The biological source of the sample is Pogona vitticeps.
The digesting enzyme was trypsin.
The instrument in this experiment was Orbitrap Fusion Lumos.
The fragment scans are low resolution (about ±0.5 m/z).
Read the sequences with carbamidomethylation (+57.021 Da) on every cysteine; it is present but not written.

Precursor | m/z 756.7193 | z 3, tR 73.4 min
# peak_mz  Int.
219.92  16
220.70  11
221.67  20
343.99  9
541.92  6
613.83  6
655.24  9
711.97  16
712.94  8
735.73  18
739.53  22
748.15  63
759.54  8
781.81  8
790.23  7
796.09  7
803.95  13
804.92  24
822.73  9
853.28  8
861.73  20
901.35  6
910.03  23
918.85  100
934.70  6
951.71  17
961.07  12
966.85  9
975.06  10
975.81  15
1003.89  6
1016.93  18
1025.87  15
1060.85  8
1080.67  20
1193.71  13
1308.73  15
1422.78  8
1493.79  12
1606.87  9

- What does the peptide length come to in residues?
  Its length is 20 residues.

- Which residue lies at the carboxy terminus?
  L/I, leucine or isoleucine.

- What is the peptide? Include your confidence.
  MKYKAISEELDNALNDITSL (0.99)

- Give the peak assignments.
  918.85 -> b16^2+, 1080.67 -> b9, 1016.93 -> b18-H2O^2+ or b18-NH3^2+, 951.71 -> b8, 711.97 -> b12^2+, 1308.73 -> b11, 1025.87 -> b18^2+, 1193.71 -> b10, 803.95 -> b14^2+, 1493.79 -> b13, 975.06 -> b17^2+, 655.24 -> b11^2+, 1606.87 -> b14, 1422.78 -> b12

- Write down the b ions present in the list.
  b8, b9, b10, b11, b12, b13, b14, b16, b17 and b18.

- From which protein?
  Tropomyosin beta chain isoform X4 (TPM2, A0ABM5FUX8), residues 265 to 284.

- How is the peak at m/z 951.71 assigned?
  m/z 951.71 is identified as b8, representing the first 8 residues (MKYKAISE), charge 1+.

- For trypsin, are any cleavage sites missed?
  2, on the C-terminal side of K2 and K4.